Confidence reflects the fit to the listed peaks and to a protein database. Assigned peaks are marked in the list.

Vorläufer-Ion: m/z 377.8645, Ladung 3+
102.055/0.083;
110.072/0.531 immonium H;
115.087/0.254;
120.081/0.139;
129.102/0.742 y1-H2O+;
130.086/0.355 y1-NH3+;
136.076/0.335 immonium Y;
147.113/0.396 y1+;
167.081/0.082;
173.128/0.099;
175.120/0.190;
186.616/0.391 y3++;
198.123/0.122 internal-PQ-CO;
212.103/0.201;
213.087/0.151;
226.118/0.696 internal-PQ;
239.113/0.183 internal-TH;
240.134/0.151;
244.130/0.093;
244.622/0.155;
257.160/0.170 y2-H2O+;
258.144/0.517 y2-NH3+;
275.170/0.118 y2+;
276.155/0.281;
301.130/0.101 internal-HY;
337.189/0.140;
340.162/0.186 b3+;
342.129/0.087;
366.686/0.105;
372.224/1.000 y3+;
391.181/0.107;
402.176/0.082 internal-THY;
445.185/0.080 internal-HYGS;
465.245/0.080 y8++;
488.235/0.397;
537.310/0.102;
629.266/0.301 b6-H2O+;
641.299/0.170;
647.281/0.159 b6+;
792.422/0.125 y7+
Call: TTHYGSLPQK - 99%
Mods: none | Calculated monoisotopic mass: 1130.5720 Da | Precursor mass error: -0.3 ppm | Intensity explained: 69% | Bond coverage: 6 of 9 | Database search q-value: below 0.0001 | Source protein: Myelin basic protein (Mbp, P04370) | Position in protein: 196-205 | Residues the ladder does not order: Y4-S6

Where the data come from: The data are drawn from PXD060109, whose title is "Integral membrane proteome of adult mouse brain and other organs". The biological material was derived from Mus musculus. The sample: genotype: wild type; material: forebrain; extract: integral membrane fraction (carbonate-extracted); time: adult. Proteolysis: trypsin.